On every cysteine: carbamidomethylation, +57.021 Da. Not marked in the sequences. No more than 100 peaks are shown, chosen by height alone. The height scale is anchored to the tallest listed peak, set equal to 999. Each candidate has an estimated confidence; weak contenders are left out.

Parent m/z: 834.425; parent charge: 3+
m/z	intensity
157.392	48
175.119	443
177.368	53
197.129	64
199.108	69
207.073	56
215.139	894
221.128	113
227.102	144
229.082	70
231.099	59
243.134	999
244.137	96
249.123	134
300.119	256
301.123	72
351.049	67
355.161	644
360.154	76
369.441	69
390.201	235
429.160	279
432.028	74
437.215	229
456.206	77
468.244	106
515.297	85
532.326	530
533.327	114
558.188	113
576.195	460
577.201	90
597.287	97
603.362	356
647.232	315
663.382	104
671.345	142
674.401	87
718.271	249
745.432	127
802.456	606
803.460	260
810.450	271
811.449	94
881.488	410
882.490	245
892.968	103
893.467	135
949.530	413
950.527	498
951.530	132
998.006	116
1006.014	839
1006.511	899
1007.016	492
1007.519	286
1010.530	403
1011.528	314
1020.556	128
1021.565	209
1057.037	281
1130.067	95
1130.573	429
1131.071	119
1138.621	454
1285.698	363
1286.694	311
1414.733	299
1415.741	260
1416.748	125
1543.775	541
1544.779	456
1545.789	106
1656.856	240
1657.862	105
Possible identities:
1) IEFTPEQIEEFKEAFLLFDR, 99%
PTMs: none | Formula: C118H173N25O35 | Matched intensity: 63% | Backbone bonds with an ion: 15 of 19 | Protein match: Myosin light chain 3 (Myl3, P09542) | Protein positions: 53-72 | Protein's organism: Mus musculus
Explained peaks: 175.119 (y1+) | 199.108 (internal-TP) | 215.139 (a2+) | 221.128 (internal-FT-CO) | 227.102 (internal-PE) | 243.134 (b2+) | 244.137 (b2+ 13C) | 249.123 (internal-FT) | 355.161 (internal-PEQ) | 390.201 (b3+) | 437.215 (y3+) | 456.206 (internal-TPEQ) | 468.244 (internal-PEQI) | 597.287 (internal-PEQIE) | 663.382 (y5+) | 810.450 (y6+) | 811.449 (y6+ 13C) | 881.488 (y7+) | 882.490 (y7+ 13C) | 892.968 (y14++) | 893.467 (y14++ 13C) | 1006.014 (y16++) | 1006.511 (y16++ 13C) | 1007.016 (y16++ 13C2) | 1007.519 (y16++ 13C3) | 1010.530 (y8+) | 1011.528 (y8+ 13C) | 1130.067 (y18++) | 1138.621 (y9+) | 1285.698 (y10+) | 1286.694 (y10+ 13C) | 1414.733 (y11+) | 1415.741 (y11+ 13C) | 1416.748 (y11+ 13C2) | 1543.775 (y12+) | 1544.779 (y12+ 13C) | 1545.789 (y12+ 13C2) | 1656.856 (y13+) | 1657.862 (y13+ 13C)

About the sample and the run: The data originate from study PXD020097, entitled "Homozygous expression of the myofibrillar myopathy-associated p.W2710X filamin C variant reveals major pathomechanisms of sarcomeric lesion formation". The sample under study is from Mus musculus. The sample: material: soleus muscle fiber sarcoplasm, laser-microdissected; extract: tryptic digest. Enzyme: trypsin. Instrument = Q Exactive.